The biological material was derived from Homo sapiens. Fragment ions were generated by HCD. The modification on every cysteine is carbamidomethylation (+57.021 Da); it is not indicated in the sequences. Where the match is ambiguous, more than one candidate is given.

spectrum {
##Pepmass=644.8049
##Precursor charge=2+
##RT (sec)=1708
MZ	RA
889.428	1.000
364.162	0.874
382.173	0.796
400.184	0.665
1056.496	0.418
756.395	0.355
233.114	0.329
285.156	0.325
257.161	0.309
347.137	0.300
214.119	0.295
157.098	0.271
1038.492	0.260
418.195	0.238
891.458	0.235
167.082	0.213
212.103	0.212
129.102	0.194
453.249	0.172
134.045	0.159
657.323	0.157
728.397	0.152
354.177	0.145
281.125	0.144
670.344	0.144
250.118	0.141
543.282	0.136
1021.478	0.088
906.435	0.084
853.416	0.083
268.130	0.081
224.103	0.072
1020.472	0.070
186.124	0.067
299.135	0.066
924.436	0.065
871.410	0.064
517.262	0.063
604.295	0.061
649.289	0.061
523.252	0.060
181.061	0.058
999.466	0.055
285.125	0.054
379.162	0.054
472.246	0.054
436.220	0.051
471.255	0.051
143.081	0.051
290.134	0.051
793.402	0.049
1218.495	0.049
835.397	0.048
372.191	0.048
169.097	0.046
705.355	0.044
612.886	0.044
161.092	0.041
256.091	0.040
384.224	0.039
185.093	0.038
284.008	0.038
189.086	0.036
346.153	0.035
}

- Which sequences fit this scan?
  GGPSTPSTSVAGGVD
Confidence: high, 99%

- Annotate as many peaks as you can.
  134.05  y1
233.11  y2
290.13  y3
418.20  y5
517.26  y6
604.30  y7
889.43  y10
212.10  b3
299.14  b4
400.18  b5
871.41  b10
999.47  b12
1056.50  b13
281.13  b4-H2O
382.17  b5-H2O
924.44  b11-H2O
1038.49  b13-H2O
372.19  a5
129.10  GV-CO internal
157.10  GV internal
161.09  ST-CO internal
167.08  PS-H2O internal
185.09  PS internal
189.09  ST internal
214.12  GGV internal
285.16  VAGG internal
543.28  PSTSVA internal

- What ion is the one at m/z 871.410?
  m/z 871.410 is labelled b10, which refers to the first 10 residues (GGPSTPSTSV), charge 1+.

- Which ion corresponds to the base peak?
  That's y10 at m/z 889.428, in other words the last 10 residues (PSTSVAGGVD), charge 1+.

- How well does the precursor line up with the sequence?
  Since the calculated m/z is 644.8044, the error works out to +0.8 ppm.

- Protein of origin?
  Phosphatidate phosphatase LPIN3 (LPIN3, Q9BQK8), residues 278 to 292.